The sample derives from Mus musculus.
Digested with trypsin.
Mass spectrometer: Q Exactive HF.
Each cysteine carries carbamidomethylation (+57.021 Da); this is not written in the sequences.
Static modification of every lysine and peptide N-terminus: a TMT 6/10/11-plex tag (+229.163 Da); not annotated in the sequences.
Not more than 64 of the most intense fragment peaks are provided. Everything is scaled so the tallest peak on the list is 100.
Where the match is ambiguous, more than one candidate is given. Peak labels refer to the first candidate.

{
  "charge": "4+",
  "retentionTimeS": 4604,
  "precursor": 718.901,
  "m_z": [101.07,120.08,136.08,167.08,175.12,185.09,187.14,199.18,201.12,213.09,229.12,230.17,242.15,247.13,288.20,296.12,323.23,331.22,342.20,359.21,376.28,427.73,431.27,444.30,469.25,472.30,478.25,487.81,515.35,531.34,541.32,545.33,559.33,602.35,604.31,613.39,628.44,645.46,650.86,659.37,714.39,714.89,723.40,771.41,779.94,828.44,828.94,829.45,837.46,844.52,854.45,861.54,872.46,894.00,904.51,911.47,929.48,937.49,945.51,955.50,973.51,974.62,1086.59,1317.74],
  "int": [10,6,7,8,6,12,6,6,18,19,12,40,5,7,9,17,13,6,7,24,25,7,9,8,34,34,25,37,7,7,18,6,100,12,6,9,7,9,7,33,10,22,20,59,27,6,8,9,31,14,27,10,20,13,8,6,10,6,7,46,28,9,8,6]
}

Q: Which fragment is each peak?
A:
b3+: 559.33
b5+: 771.41
b7-H2O+: 955.50
tag ion: 230.17
y6++: 487.81
b2+: 472.30
y9++: 659.37
y12++: 837.46
b7+: 973.51
y11++: 779.94
b6-H2O+: 854.45
y1+: 376.28
b1+: 359.21
y10-NH3++: 714.89
b6+: 872.46
y10++: 723.40
internal PD: 213.09
internal IS: 201.12
b3-H2O+: 541.32
y5-NH3+: 844.52
y3++: 323.23
y13++: 894.00
internal SP: 185.09
internal LD: 229.12
y8++: 602.35
immonium Q: 101.07
parent-H2O++++: 714.39
y5+: 861.54
y12-NH3++ 13C: 829.45
y5++: 431.27
y6+: 974.62
y3+: 645.46
internal SP-H2O: 167.08
a2+: 444.30
y12-NH3++: 828.94
b8+: 1086.59
internal LLD: 342.20
y3-NH3+: 628.44
a3+: 531.34
y2-NH3+: 515.35
a7+: 945.51
y9-NH3++: 650.86
y9+: 1317.74
a1+: 331.22
y7++: 545.33
internal LQ: 242.15

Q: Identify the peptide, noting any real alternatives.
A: {"EISPDTTLLDLQNNDISELRK": "99%"}

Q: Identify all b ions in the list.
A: b1, b2, b3, b5, b6, b7 and b8.

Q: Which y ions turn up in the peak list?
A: y1, y3, y5, y6, y7, y8, y9, y10, y11, y12 and y13.